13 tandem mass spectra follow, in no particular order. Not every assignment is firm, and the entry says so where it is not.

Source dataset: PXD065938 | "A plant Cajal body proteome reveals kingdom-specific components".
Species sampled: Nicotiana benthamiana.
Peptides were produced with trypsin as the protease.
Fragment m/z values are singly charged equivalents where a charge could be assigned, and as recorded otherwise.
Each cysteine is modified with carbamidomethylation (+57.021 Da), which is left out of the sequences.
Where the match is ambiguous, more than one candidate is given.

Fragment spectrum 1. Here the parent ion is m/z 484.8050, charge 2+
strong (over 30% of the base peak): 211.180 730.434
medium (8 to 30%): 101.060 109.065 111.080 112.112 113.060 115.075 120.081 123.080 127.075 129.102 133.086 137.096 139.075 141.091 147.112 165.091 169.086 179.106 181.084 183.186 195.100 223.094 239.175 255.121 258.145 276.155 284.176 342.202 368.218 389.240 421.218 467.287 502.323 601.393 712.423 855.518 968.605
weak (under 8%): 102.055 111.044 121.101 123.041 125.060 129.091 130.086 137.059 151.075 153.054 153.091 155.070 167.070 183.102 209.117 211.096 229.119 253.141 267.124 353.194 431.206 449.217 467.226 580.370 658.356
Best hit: (+26.02)-IVEVLLEK (60%)
Observed mass: 967.595 Da
Ion assignments:
| m/z | ion |
|---|---|
| 211.180 | a2 |
| 730.434 | y6 |
| 239.175 | b2 |
| 467.287 | b4 |
| 968.605 | parent |
| 147.112 | y1 |
| 601.393 | y5 |
| 112.112 | a1 |
| 342.202 | internal EVL |
| 368.218 | b3 |
| 389.240 | y3 |
| 502.323 | y4 |
| 129.102 | y1-H2O |
| 276.155 | y2 |
| 712.423 | y6-H2O |
| 258.145 | y2-H2O |
| 130.086 | y1-NH3 |
| 229.119 | internal VE |
| 580.370 | b5 |
| 102.055 | immonium E |

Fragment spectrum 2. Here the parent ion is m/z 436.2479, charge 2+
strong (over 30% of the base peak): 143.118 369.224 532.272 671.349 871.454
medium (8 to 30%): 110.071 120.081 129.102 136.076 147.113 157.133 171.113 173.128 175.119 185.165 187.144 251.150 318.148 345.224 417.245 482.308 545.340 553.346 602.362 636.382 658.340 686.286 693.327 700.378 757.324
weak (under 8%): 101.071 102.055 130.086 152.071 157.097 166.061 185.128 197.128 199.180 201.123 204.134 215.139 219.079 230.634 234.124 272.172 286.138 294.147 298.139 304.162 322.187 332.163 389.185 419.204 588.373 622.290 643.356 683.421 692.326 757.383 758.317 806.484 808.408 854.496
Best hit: AVM(+15.99)ALPPR as its M+1 isotope (99%)
Elemental formula: C38H67N11O10S; Bond coverage: 6 of 7; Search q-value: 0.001; Observed mass: 870.481 Da (M+1 peak)
Ion assignments:
| m/z | ion |
|---|---|
| 143.118 | a2 |
| 369.224 | y3 |
| 553.346 | y5 |
| 175.119 | y1 |
| 171.113 | b2 |
| 636.382 | y6-CH4SO |
| 700.378 | y6 |
| 482.308 | y4 |
| 318.148 | b3 |
| 389.185 | b4 |
| 272.172 | y2 |
| 332.163 | internal M(+15.99)AL |

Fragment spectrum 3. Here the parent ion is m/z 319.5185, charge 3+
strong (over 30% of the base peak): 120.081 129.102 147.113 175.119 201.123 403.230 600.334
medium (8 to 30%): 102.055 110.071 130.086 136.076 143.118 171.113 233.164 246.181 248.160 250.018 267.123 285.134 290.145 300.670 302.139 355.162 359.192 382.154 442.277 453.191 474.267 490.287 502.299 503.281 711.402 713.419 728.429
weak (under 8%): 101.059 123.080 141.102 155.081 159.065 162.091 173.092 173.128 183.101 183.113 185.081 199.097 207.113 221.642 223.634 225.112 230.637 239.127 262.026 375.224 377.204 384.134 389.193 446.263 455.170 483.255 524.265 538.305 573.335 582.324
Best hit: DLKPGAEVK (99%)
Elemental formula: C42H73N11O14; Error: -0.2 ppm; Bond coverage: 7 of 8; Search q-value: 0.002; Observed mass: 955.534 Da
Ion assignments:
| m/z | ion |
|---|---|
| 129.102 | y1-H2O |
| 600.334 | y6 |
| 201.123 | a2 |
| 147.113 | y1 |
| 728.429 | y7 |
| 300.670 | y6^2+ |
| 246.181 | y2 |
| 130.086 | y1-NH3 |
| 711.402 | y7-NH3 |
| 503.281 | y5 |
| 355.162 | internal PGAE |
| 102.055 | immonium E |
| 375.224 | y3 |
| 582.324 | b6 |
| 223.634 | y4^2+ |
| 446.263 | y4 |

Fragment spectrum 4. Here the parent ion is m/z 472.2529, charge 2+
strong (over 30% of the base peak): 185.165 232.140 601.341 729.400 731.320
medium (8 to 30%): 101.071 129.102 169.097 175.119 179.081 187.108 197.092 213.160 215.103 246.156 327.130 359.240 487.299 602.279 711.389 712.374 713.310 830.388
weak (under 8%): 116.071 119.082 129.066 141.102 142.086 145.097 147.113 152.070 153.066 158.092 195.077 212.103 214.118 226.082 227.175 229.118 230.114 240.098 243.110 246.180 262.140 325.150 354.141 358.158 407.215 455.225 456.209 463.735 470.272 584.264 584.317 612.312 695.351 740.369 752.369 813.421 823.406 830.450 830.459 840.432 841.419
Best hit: (+42.01)-ATQNQLAR (85%)
Elemental formula: C38H66N14O14; Error: +3.1 ppm; Bond coverage: 7 of 7; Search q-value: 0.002; Observed mass: 942.491 Da
Ion assignments:
| m/z | ion |
|---|---|
| 729.400 | y6 |
| 601.341 | y5 |
| 712.374 | y6-NH3 |
| 197.092 | b2-H2O |
| 187.108 | a2 |
| 175.119 | y1 |
| 246.156 | y2 |
| 487.299 | y4 |
| 359.240 | y3 |
| 101.071 | immonium Q |
| 215.103 | b2 |
| 230.114 | internal TQ |
| 325.150 | b3-H2O |
| 584.317 | y5-NH3 |
| 212.103 | internal TQ-H2O |
| 243.110 | internal QN |
| 813.421 | y7-NH3 |
| 407.215 | y7-NH3^2+ |
| 470.272 | y4-NH3 |
| 158.092 | y1-NH3 |
| 463.735 | parent-NH3^2+ |
| 830.450 | y7 |

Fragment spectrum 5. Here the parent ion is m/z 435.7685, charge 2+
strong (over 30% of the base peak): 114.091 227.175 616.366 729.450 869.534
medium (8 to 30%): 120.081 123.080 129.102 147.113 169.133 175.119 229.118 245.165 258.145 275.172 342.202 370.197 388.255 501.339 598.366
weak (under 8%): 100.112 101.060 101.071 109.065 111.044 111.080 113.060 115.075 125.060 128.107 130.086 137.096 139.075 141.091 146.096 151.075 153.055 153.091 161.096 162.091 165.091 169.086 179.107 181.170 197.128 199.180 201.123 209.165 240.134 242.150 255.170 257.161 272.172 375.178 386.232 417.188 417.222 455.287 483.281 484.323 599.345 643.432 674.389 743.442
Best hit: (+42.01)-VLDILQK (85%)
Elemental formula: C40H71N9O12; Error: +0.3 ppm; Bond coverage: 6 of 6; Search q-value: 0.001; Observed mass: 869.522 Da
Ion assignments:
| m/z | ion |
|---|---|
| 114.091 | a1 |
| 616.366 | y5 |
| 227.175 | a2 |
| 729.450 | y6 |
| 370.197 | b3 |
| 388.255 | y3 |
| 129.102 | y1-H2O |
| 275.172 | y2 |
| 501.339 | y4 |
| 147.113 | y1 |
| 258.145 | y2-NH3 |
| 342.202 | a3 |
| 229.118 | internal LD |
| 130.086 | y1-NH3 |
| 257.161 | y2-H2O |
| 242.150 | internal LQ |
| 101.071 | immonium Q |
| 255.170 | b2 |
| 483.281 | b4 |
| 201.123 | internal LD-CO |
| 455.287 | a4 |
| 599.345 | y5-NH3 |

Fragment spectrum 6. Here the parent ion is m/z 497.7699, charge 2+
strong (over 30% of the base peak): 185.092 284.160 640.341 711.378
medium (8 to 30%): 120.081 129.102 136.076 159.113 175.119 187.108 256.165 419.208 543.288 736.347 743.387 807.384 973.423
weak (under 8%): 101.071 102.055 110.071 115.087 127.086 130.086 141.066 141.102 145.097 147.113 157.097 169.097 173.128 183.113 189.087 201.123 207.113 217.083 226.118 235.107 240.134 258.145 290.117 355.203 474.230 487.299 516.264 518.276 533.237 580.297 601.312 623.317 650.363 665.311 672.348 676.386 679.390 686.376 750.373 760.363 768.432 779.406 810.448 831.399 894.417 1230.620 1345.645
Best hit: (+26.02)-TGVAPPAAER (75%)
Observed mass: 993.525 Da
Ion assignments:
| m/z | ion |
|---|---|
| 640.341 | y6 |
| 185.092 | b2 |
| 711.378 | y7 |
| 284.160 | b3 |
| 543.288 | y5 |
| 175.119 | y1 |
| 256.165 | a3 |
| 810.448 | y8 |
| 240.134 | internal PAA |
| 157.097 | a2 |
| 169.097 | internal AP |
| 141.102 | internal AP-CO |
| 623.317 | y6-NH3 |
| 102.055 | immonium E |

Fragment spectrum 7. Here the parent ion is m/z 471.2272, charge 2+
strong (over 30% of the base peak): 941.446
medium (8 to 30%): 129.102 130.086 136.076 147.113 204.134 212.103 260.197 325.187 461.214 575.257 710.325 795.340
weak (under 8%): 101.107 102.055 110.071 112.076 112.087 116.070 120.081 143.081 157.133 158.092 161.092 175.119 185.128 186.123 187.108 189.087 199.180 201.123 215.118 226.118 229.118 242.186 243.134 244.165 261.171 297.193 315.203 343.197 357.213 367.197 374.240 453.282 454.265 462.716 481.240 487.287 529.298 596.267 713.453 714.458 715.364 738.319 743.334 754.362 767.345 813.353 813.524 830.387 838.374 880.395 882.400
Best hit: (+42.01)-RFDNYGK (85%)
Elemental formula: C42H60N12O13; Error: -0.5 ppm; Bond coverage: 6 of 6; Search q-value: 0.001; Observed mass: 940.440 Da
Ion assignments:
| m/z | ion |
|---|---|
| 941.446 | parent |
| 129.102 | y1-H2O |
| 575.257 | b4 |
| 136.076 | immonium Y |
| 147.113 | y1 |
| 795.340 | b6 |
| 461.214 | b3 |
| 204.134 | y2 |
| 710.325 | a5 |
| 130.086 | y1-NH3 |
| 738.319 | b5 |
| 462.716 | parent-NH3^2+ |
| 186.123 | y2-H2O |
| 767.345 | a6 |
| 367.197 | y3 |
| 481.240 | y4 |
| 596.267 | y5 |
| 120.081 | immonium F |
| 743.334 | y6 |
| 101.107 | immonium K |
| 187.108 | y2-NH3 |
| 112.087 | immonium R-NH3 |

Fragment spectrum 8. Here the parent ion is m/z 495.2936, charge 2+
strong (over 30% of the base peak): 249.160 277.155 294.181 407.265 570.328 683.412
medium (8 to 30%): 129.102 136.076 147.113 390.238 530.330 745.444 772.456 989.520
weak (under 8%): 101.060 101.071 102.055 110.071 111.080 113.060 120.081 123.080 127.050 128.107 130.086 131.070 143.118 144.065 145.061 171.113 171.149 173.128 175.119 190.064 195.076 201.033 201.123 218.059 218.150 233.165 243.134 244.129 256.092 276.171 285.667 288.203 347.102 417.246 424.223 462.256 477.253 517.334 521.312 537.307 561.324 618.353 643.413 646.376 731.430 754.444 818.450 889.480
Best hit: SGVVELGSLK as its M+1 isotope (65%)
Observed mass: 988.573 Da (M+1 peak)
Ion assignments:
| m/z | ion |
|---|---|
| 147.113 | y1 |
| 129.102 | y1-H2O |
| 745.444 | y7 |
| 646.376 | y6 |
| 130.086 | y1-NH3 |
| 244.129 | b3 |
| 517.334 | y5 |
| 102.055 | immonium E |
| 127.050 | b2-H2O |
| 145.061 | b2 |

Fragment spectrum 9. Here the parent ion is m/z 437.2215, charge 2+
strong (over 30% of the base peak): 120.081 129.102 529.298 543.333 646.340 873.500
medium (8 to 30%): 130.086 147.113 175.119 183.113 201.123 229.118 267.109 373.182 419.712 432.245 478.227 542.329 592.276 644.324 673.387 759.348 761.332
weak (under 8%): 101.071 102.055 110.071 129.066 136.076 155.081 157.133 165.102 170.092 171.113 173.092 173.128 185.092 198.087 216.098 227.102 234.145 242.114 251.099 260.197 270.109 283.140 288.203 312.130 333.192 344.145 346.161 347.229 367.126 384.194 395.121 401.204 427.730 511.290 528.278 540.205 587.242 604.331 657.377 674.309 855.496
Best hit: LDDPPSTK as its M+1 isotope (98%)
Elemental formula: C37H61N9O15; Bond coverage: 5 of 7; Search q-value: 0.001; Observed mass: 872.428 Da (M+1 peak)
Ion assignments:
| m/z | ion |
|---|---|
| 529.298 | y5 |
| 129.102 | y1-H2O |
| 201.123 | a2 |
| 147.113 | y1 |
| 759.348 | y7 |
| 229.118 | b2 |
| 130.086 | y1-NH3 |
| 644.324 | y6 |
| 432.245 | y4 |
| 511.290 | y5-H2O |
| 344.145 | b3 |

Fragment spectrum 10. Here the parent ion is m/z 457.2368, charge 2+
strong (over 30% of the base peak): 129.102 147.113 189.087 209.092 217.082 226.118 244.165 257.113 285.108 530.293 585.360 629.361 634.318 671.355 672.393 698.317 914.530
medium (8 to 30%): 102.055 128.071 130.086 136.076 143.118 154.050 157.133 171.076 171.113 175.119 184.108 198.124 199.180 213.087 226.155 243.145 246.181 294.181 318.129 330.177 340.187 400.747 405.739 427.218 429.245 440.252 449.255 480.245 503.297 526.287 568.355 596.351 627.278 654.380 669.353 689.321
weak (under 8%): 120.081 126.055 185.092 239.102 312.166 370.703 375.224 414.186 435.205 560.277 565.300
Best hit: (+26.02)-EEVTGQPK (85%)
Error: +4.1 ppm; Bond coverage: 5 of 7; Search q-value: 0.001; Observed mass: 912.459 Da
Ion assignments:
| m/z | ion |
|---|---|
| 129.102 | y1-H2O |
| 147.113 | y1 |
| 257.113 | a2 |
| 530.293 | y5 |
| 285.108 | b2 |
| 629.361 | y6 |
| 244.165 | y2 |
| 102.055 | immonium E |
| 130.086 | y1-NH3 |
| 128.071 | a1 |
| 429.245 | y4 |
| 226.155 | y2-H2O |
| 370.703 | y7-H2O^2+ |

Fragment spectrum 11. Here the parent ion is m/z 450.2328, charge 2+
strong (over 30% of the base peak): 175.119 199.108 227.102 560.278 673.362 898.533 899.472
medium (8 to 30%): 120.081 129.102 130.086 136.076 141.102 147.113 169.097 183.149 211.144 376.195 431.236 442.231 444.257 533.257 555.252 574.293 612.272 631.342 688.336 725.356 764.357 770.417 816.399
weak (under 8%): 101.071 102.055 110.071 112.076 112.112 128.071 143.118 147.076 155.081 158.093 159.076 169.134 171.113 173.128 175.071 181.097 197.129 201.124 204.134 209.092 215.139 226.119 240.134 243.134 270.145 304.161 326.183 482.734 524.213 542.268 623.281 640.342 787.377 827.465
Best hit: (+26.02)-EALEQQR (45%)
Observed mass: 898.451 Da
Ion assignments:
| m/z | ion |
|---|---|
| 673.362 | y5 |
| 560.278 | y4 |
| 199.108 | a2 |
| 227.102 | b2 |
| 175.119 | y1 |
| 431.236 | y3 |
| 442.231 | internal ALEQ |
| 128.071 | a1 |
| 102.055 | immonium E |
| 158.093 | y1-NH3 |
| 209.092 | b2-H2O |
| 542.268 | y4-H2O |
| 101.071 | immonium Q |

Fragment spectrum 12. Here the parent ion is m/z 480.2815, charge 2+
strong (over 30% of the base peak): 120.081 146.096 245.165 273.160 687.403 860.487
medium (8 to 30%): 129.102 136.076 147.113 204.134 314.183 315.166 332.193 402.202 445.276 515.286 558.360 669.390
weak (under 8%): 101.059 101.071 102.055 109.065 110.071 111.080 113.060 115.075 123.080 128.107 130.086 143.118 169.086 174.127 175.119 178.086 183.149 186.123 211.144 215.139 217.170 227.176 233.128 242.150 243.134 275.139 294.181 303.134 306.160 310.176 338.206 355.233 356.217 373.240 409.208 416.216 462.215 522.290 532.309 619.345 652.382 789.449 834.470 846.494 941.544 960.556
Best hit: (+26.02)-VFELLQGK (85%)
Error: -0.3 ppm; Bond coverage: 7 of 7; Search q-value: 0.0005; Observed mass: 958.548 Da
Ion assignments:
| m/z | ion |
|---|---|
| 245.165 | a2 |
| 687.403 | y6 |
| 120.081 | immonium F |
| 273.160 | b2 |
| 558.360 | y5 |
| 402.202 | b3 |
| 445.276 | y4 |
| 204.134 | y2 |
| 332.193 | y3 |
| 669.390 | y6-H2O |
| 129.102 | y1-H2O |
| 315.166 | y3-NH3 |
| 147.113 | y1 |
| 515.286 | b4 |
| 314.183 | y3-H2O |
| 130.086 | y1-NH3 |
| 834.470 | y7 |
| 243.134 | internal EL |
| 101.071 | immonium Q |
| 242.150 | internal LQ |
| 215.139 | internal EL-CO |
| 186.123 | y2-H2O |
| 355.233 | internal LLQ |
| 356.217 | internal ELL |
| 227.176 | internal LL |
| 338.206 | internal ELL-H2O |
| 102.055 | immonium E |

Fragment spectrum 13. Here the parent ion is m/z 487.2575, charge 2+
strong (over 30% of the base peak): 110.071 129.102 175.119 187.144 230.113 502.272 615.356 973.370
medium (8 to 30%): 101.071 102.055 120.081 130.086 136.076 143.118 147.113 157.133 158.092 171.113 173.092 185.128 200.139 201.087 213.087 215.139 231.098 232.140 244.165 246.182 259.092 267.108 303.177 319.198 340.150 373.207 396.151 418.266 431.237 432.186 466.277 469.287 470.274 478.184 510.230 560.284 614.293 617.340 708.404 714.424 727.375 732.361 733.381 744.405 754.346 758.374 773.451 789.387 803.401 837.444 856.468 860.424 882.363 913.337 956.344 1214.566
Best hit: EEVLAQQR as its M+1 isotope (90%)
Elemental formula: C40H69N13O15; Bond coverage: 6 of 7; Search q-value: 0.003; Observed mass: 972.500 Da (M+1 peak)
Ion assignments:
| m/z | ion |
|---|---|
| 502.272 | y4 |
| 615.356 | y5 |
| 175.119 | y1 |
| 714.424 | y6 |
| 431.237 | y3 |
| 259.092 | b2 |
| 102.055 | a1 |
| 231.098 | a2 |
| 303.177 | y2 |
| 340.150 | b3-H2O |
| 158.092 | y1-NH3 |
| 101.071 | immonium Q |